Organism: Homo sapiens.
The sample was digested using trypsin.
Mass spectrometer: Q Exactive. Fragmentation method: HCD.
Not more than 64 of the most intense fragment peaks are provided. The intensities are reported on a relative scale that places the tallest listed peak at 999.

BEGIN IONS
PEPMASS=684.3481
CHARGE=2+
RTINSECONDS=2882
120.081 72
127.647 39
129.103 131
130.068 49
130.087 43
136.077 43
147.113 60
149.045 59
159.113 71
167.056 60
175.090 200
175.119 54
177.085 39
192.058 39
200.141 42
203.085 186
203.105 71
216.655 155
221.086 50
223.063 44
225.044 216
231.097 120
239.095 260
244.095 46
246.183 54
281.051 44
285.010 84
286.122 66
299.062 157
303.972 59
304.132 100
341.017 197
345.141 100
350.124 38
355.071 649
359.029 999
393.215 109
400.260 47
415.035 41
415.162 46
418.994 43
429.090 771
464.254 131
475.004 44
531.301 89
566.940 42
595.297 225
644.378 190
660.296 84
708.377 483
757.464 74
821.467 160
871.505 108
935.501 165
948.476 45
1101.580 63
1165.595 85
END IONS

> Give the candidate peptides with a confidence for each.
MATENIIMAM(ox)VK
Assignment confidence: fairly confident, 90%

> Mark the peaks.
y6	708.377
y5	595.297
a2	175.090
y6-CH4SO	644.378
b2	203.085
y8	935.501
y7	821.467
y4	464.254
y1-H2O	129.103
y3	393.215
y8-CH4SO	871.505
b3	304.132
internal-TEN	345.141
y10	1165.595
b6	660.296
y7-CH4SO	757.464
b3-H2O	286.122
y1	147.113
y2	246.183
b4-H2O	415.162
y1-NH3	130.087

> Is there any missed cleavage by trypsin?
The peptide contains none.

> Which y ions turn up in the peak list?
y1, y2, y3, y4, y5, y6, y7, y8 and y10.

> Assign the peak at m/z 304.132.
m/z 304.132 represents b3, namely the first 3 residues (MAT), charge 1+.

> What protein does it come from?
Adenylosuccinate lyase (ADSL, P30566), residues 380 to 391.